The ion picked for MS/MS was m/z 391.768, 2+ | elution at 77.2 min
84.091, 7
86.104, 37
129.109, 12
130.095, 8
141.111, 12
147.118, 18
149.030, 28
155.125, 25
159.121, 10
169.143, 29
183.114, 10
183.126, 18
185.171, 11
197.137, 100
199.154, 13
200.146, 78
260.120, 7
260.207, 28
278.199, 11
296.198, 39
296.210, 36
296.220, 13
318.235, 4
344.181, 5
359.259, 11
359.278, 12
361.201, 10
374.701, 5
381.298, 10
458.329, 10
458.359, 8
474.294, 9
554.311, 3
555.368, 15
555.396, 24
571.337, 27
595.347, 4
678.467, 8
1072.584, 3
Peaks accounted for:
ion	m/z
y3	359.259
y4	458.329
y5	555.396
y5^2+	278.199
Interpretation: NIPVVIK
How sure: 90%
Lower-ranked matches: nothing close
Modified residues: none
Chemical formula: C37H67N9O9
Calculated monoisotopic mass: 781.5062 Da
Intensity explained: 8%
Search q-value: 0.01
Protein: Translation initiation factor IF-2 (infB, P55972)
Organism: Helicobacter pylori
Neutral mass: 781.521 Da
Residues the ladder does not order: N1-I2, V5-K7

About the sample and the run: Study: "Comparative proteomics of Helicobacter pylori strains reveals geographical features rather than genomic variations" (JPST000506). The sample: organism: Helicobacter pylori. Cleaved with trypsin.